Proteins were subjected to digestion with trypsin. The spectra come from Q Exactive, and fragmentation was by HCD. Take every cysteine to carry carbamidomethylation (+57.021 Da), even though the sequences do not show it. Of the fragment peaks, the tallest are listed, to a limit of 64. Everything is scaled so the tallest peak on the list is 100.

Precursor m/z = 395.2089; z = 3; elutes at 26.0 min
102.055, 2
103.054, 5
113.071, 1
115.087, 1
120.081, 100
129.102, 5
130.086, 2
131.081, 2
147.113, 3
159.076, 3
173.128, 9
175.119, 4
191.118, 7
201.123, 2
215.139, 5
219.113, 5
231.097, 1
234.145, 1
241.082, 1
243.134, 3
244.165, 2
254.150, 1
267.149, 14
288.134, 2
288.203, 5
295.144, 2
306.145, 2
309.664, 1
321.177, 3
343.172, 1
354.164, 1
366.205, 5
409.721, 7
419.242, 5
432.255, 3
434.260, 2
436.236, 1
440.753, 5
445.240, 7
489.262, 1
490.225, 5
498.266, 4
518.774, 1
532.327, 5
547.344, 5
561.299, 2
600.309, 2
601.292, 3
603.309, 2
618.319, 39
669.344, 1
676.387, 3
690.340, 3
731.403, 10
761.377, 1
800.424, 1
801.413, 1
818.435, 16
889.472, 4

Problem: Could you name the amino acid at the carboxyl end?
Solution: Lysine, written K.

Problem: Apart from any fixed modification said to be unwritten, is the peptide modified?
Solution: No modifications to list.

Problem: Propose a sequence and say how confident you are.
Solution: FFASIGEREK [99%]

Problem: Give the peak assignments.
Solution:
102.06 immonium E
120.08 immonium F
129.10 y1-H2O
130.09 y1-NH3
131.08 internal AS-CO
147.11 y1
159.08 internal AS
173.13 internal SI-CO
191.12 internal FA-CO
201.12 internal SI
219.11 internal FA
267.15 a2
288.13 internal FAS-H2O
295.14 b2
306.15 internal FAS
309.66 y5²⁺
343.17 internal GER
366.21 y6²⁺
409.72 y7²⁺
432.26 y3
436.24 y8-H2O²⁺
445.24 y8²⁺
518.77 y9²⁺
561.30 y4
600.31 y5-H2O
601.29 y5-NH3
618.32 y5
731.40 y6
800.42 y7-H2O
801.41 y7-NH3
818.44 y7
889.47 y8

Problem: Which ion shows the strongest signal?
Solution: At m/z 120.081: immonium F, corresponding to the immonium ion of phenylalanine.

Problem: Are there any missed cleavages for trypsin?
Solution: 1, located after R8.

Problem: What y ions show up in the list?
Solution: y1, y3, y4, y5, y6, y7, y8 and y9.